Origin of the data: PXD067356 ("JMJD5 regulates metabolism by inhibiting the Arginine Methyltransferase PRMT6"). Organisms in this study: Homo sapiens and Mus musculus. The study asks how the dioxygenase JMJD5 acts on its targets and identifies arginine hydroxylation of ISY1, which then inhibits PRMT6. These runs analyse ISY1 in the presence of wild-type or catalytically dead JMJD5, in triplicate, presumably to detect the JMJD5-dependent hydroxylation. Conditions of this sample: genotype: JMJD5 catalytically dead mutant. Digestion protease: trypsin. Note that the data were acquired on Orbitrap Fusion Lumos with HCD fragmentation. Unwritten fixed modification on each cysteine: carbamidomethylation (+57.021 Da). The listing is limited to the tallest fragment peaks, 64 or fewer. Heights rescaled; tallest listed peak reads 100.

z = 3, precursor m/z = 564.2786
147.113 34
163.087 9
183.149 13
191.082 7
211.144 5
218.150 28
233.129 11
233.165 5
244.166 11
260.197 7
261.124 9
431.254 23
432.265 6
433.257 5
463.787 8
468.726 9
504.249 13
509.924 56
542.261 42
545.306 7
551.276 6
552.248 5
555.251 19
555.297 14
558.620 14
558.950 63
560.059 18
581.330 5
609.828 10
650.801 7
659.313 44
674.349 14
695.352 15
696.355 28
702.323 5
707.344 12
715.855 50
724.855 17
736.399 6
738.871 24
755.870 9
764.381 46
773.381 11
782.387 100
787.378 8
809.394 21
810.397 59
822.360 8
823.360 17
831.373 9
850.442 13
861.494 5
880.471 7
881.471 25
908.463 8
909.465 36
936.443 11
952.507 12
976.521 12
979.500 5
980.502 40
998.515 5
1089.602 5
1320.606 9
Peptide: YPLSENHNNNTFLK
Reliability: very strong
Formula: C75H111N21O24; Share of listed intensity explained: 27%; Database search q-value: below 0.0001; From protein: Uncharacterized protein KIAA1671 (KIAA1671, Q9BY89); Location: 705-718; Protein's organism: Homo sapiens; Precursor neutral mass: 1689.814 Da
Annotation: 147.113 is y1, 260.197 is y2, 736.399 is y6, 850.442 is y7, 551.276 is y9++, 659.313 is y11++, 715.855 is y12++, 764.381 is y13++, 509.924 is y13+++, 261.124 is b2, 650.801 is y11-NH3++, 707.344 is y12-NH3++, 755.870 is y13-NH3++, 233.129 is a2
Likely interfering peptide: RYIFDNVAK (2+), giving 218.150 is y2, 433.257 is b3, 695.352 is b5, 809.394 is b6, 908.463 is b7, 979.500 is b8